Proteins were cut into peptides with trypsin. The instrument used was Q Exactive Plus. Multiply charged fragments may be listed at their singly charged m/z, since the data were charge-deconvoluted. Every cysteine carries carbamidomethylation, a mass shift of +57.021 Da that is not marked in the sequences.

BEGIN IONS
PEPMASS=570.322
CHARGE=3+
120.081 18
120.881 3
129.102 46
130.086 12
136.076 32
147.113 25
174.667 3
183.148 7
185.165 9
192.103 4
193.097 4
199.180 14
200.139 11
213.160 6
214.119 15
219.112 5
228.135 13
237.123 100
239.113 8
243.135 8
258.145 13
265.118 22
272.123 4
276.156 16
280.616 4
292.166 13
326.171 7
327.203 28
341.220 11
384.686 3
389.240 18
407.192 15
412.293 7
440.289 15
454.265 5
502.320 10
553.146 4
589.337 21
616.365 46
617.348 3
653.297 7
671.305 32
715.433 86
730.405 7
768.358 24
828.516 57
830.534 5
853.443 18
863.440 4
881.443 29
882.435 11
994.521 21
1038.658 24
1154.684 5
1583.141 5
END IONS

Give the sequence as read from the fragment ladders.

The precursor sits at m/z 570.322 with charge 3+, so the neutral mass is 1707.944 Da.

y ladder (C-terminus first), start = water + proton (19.018):
y1 147.113: +128.095 = K
y2 276.156: +129.043 = E
y3 389.240: +113.084 = L/I
y4 502.320: +113.080 = L/I
y5 616.365: +114.045 = N
y6 715.433: +99.068 = V
y7 828.516: +113.083 = L/I
y9 1038.658: +210.142 = a gap (could be L/I + P, in either order)
Remaining mass between the last y ion and MH+: 670.29 = unidentified residues

The b series is read from the N-terminus and starts from a proton (1.007):
b2 265.118: +264.111 = a gap (could be T + Y, in either order)
b? 671.305: +406.187 = unidentified residues
b? 768.358: +97.053 = P
b? 881.443: +113.085 = L/I
b? 994.521: +113.078 = L/I

That gives {264.111}{406.187}PLLVNLLEK; these steps do not settle the rest. Any L could be I.

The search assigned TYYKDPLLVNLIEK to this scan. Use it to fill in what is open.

TY weighs 264.111, for the gap of 264.111.
YKD weighs 406.185, for the gap of 406.187.
The whole peptide comes to 1707.945 Da, against 1707.944 measured.

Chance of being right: 99%
Peak annotations:
y1-H2O: 129.102
y1-NH3: 130.086
imm Y: 136.076
y1: 147.113
int. LV-CO: 185.165
int. NL-CO: 200.139
int. LV: 213.160
int. VN: 214.119
int. NL: 228.135
a2: 237.123
int. IE: 243.135
y2-H2O: 258.145
b2: 265.118
y2: 276.156
int. YK: 292.166
int. DPL: 326.171
int. LVN: 327.203
int. NLI: 341.220
b6 2+: 384.686
y3: 389.240
int. YKD: 407.192
int. LLVN: 440.289
int. KDPL: 454.265
y4: 502.320
y5: 616.365
b5-H2O: 653.297
b5: 671.305
y6: 715.433
b6: 768.358
y7: 828.516
a7: 853.443
b7-H2O: 863.440
b7: 881.443
b8: 994.521
y9: 1038.658